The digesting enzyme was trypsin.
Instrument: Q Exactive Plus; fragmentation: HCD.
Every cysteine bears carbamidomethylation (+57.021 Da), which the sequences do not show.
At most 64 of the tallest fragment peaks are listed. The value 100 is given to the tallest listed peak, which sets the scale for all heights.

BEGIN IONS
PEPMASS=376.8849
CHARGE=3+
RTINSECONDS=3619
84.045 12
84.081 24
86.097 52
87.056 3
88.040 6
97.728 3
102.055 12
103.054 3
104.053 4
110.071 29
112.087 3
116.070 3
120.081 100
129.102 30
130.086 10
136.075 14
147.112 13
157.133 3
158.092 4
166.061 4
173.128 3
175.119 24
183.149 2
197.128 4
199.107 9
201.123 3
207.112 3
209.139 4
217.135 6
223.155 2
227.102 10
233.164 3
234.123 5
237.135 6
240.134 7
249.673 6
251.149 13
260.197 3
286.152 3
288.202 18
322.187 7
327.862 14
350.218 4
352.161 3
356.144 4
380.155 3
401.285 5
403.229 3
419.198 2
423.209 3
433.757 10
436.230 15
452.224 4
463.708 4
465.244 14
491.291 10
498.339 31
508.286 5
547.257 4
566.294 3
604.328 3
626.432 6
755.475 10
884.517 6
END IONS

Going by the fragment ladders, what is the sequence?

Neutral mass 1127.633 Da (precursor m/z 376.8849, 3+).

Starting from water plus a proton (19.018), the y series reads from the C-terminus:
y1 175.119: +156.101 = R
y2 288.202: +113.083 = L/I
y3 401.285: +113.083 = L/I
y4 498.339: +97.054 = P
y5 626.432: +128.093 = K
y6 755.475: +129.043 = E
y7 884.517: +129.042 = E
The whole peptide (MH+) lies 244.12 above the last y ion, matching a gap that may be F + P, or L/I + M (this step gives no order)

The steps fix {244.12}EEKPLLR, where a mass stands for residues that they leave open. L is written for L/I.

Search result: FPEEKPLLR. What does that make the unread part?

244.12 Da is FP, whose residues add up to 244.121.
The whole peptide comes to 1127.634 Da, against 1127.633 measured.

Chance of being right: 99%
Annotated peaks: 120.081 (imm F), 86.097 (imm L/I), 498.339 (y4), 84.081 (imm K-NH3), 175.119 (y1), 288.202 (y2), 327.862 (y8 3+), 102.055 (imm E), 84.045 (imm E-H2O), 491.291 (y8 2+), 227.102 (PE internal), 755.475 (y6), 433.757 (y7-H2O 2+), 199.107 (PE-CO internal), 217.135 (a2), 884.517 (y7), 626.432 (y5), 249.673 (y4 2+), 401.285 (y3), 356.144 (PEE internal), 158.092 (y1-NH3), 112.087 (imm R-NH3)